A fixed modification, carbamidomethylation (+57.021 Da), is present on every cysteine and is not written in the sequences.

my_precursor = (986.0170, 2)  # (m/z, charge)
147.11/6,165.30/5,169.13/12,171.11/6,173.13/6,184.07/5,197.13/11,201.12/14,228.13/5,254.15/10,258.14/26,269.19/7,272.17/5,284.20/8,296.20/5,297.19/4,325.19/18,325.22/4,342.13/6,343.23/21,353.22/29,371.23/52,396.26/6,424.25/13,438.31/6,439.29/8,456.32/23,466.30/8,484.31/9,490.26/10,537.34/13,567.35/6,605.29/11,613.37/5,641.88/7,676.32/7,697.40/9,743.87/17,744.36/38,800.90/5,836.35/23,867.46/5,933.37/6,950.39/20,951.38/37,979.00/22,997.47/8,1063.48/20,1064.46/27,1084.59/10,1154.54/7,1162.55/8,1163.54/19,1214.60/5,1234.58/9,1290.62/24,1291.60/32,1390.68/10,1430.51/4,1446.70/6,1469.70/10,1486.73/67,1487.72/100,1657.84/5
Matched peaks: 147.11 y1, 169.13 PV-CO internal, 171.11 LG internal, 173.13 a2, 197.13 PV internal, 201.12 b2, 228.13 VGA internal, 254.15 PVG internal, 258.14 y3-NH3, 284.20 LGL internal, 296.20 b3-H2O, 325.19 PVGA internal, 343.23 a4, 353.22 b4-H2O, 371.23 b4, 424.25 PVGAV internal, 456.32 a5, 466.30 b5-H2O, 484.31 b5, 490.26 y5, 537.34 PVGAVI internal, 605.29 y6, 676.32 y7, 744.36 y15(2+), 800.90 y16(2+), 836.35 y8, 933.37 y9-H2O, 951.38 y9, 1064.46 y10, 1163.54 y11, 1234.58 y12, 1291.60 y13, 1390.68 y14, 1469.70 y15-H2O, 1487.72 y15, 1657.84 y17
Call: ISLGLPVGAVIN[+0.9840]CADNTGAK
ID confidence: probable
Modifications: deamidation on N12 | Calculated mass: 1970.0143 Da | Precursor mass error: +2.6 ppm | Cleavages seen: 15 of 19 | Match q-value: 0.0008 | Order not fixed by the main ion series: I1-S2, N16-A19

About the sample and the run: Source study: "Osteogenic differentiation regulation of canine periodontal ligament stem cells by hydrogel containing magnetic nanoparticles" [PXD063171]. organism=Canis lupus lupus. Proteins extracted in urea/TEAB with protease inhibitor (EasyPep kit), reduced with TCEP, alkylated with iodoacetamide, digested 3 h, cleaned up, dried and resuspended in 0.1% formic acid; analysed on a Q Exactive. Recorded for this sample: material: periodontal ligament stem cells. Enzyme: trypsin. Instrument: Q Exactive.